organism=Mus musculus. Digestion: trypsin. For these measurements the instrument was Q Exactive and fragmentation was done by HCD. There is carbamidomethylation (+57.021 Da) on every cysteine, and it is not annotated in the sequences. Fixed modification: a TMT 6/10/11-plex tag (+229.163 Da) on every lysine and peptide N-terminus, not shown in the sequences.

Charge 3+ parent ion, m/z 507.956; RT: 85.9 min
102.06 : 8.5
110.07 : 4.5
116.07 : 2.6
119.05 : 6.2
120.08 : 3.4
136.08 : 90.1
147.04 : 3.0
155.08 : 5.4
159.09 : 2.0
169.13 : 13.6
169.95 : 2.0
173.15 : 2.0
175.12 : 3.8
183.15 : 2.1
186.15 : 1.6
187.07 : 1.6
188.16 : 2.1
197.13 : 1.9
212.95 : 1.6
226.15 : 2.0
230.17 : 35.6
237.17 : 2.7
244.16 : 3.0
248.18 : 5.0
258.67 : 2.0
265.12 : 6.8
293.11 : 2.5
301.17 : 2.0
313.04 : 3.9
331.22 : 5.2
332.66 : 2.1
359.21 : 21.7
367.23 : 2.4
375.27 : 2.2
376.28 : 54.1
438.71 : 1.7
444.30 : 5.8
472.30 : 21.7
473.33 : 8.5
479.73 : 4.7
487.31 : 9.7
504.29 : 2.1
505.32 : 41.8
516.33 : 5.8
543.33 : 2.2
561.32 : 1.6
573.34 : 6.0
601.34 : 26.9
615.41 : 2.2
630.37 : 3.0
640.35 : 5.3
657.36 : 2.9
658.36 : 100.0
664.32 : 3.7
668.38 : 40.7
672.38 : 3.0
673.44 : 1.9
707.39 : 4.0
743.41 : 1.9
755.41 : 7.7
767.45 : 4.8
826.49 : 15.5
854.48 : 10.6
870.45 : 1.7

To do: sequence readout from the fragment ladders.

The precursor appears at m/z 507.956 with charge 3+; its neutral mass is 1520.846 Da.

Start at 19.018 (water plus a proton) and follow the y series from the C-terminus:
y1 376.28: +357.26 = K(+229.16)
y2 505.32: +129.04 = E
y3 668.38: +163.06 = Y
y4 767.45: +99.07 = V
Step from the last y ion to MH+: 754.40 = a gap that this step does not resolve

b-ion series, N-terminus onward, starting at 1.007 (a proton):
b1 359.21: +358.20 = E with the terminal +229.16
b2 472.30: +113.09 = L/I
b3 601.34: +129.04 = E
b4 658.36: +57.02 = G
b5 755.41: +97.05 = P
b6 854.48: +99.07 = V
From the final b ion to the whole peptide (MH+ minus water): 649.36 = a gap that this step does not resolve

The match is the peptide ELEGPVYEK. Its calculated mass is 1520.849 Da. The masses do not tell L from I, so that choice is not read from the ladders.

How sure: near certain
Fragment assignments: 376.28 (y(1) +K); 505.32 (y(2) +E); 668.38 (y(3) +Y); 767.45 (y(4) +V); 359.21 (b(1) +E); 472.30 (b(2) +L); 601.34 (b(3) +E); 658.36 (b(4) +G); 755.41 (b(5) +P); 854.48 (b(6) +V); 487.31 (y(2)-H2O); 244.16 (y(2)-H2O^2+); 640.35 (b(4)-H2O); 331.22 (a(1)); 444.30 (a(2)); 573.34 (a(3)); 630.37 (a(4)); 826.49 (a(6)); 155.08 (GP internal); 169.13 (PV-CO internal); 187.07 (EG internal); 197.13 (PV internal); 265.12 (YE-CO internal); 293.11 (YE internal); 102.06 (E immonium); 136.08 (Y immonium); 230.17 (whole tag)